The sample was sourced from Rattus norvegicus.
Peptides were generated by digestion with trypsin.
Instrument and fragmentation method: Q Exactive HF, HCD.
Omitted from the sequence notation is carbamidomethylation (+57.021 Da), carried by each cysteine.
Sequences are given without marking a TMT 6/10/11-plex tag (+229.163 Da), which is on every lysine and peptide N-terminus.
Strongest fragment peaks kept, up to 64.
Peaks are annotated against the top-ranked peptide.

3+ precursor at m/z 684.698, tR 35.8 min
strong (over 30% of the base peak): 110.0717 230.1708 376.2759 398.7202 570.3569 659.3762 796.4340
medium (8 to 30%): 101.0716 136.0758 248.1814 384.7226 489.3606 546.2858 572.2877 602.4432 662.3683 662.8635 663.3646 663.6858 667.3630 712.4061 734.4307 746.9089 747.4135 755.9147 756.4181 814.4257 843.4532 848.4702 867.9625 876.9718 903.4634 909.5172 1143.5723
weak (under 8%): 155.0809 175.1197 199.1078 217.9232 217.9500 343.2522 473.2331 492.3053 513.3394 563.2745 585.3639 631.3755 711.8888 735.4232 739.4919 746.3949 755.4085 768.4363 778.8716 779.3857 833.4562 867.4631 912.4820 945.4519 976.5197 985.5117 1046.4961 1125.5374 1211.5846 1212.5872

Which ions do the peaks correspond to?
101.0716 [imm. Q] | 110.0717 [imm. H] | 199.1078 [internal-PT] | 230.1708 [cleaved tag] | 376.2759 [y1] | 398.7202 [b5²⁺] | 473.2331 [y6²⁺] | 513.3394 [y2] | 546.2858 [b3] | 570.3569 [y3] | 572.2877 [y8²⁺] | 631.3755 [a4] | 659.3762 [b4] | 768.4363 [a5] | 796.4340 [b5] | 814.4257 [y5] | 909.5172 [b6] | 1143.5723 [y8]

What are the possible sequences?
1. GQMLHIPTMEN[+0.9840]GHK (confident)

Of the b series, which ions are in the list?
b3, b4, b5 and b6.

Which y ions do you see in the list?
y1, y2, y3, y5, y6 and y8.